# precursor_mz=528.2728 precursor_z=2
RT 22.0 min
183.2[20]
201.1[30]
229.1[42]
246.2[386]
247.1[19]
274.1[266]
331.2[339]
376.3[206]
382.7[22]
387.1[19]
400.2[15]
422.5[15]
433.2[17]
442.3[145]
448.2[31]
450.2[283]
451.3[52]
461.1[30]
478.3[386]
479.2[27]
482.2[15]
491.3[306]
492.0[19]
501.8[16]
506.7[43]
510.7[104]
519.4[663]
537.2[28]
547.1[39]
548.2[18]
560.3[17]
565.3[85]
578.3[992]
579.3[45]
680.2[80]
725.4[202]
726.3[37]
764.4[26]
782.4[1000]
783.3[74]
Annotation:
  376.3 y1 +K[TMT6plex]
  491.3 y2 +D
  578.3 y3 +S
  725.4 y4 +F
  782.4 y5 +G
  448.2 y6²⁺ +L
  274.1 b2 +C[Carbamidomethyl]L
  331.2 b3 +G
  478.3 b4 +F
  565.3 b5 +S
  680.2 b6 +D
  764.4 y5-H2O
  547.1 b5-H2O
  246.2 a2
  450.2 a4
  537.2 a5
  519.4 precursor-H2O²⁺
  479.2 b4+i
  548.2 b5-H2O+i
  579.3 y3+i
  726.3 y4+i
  783.3 y5+i
Proposed sequence: C[Carbamidomethyl]LGFSDK[TMT6plex] (confident, 99%)
Mods: carbamidomethylation on C1 and a TMT 6/10/11-plex tag on K7 | Monoisotopic mass: 1054.5320 Da | Error: -0.9 ppm | Intensity explained: 90% | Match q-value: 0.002 | Precursor neutral mass: 1054.531 Da | Residues the ladder does not order: none

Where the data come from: Organisms in this study: Homo sapiens and Mus musculus. Experimental condition: material: sorted blood reticulocytes; method: TMT multiplexed, SPS-MS3 with FAIMS; fraction: BPRP fraction 12. Enzyme: trypsin. Frag. method: CID. Low-resolution MS/MS; allow 0.5 m/z on fragment masses.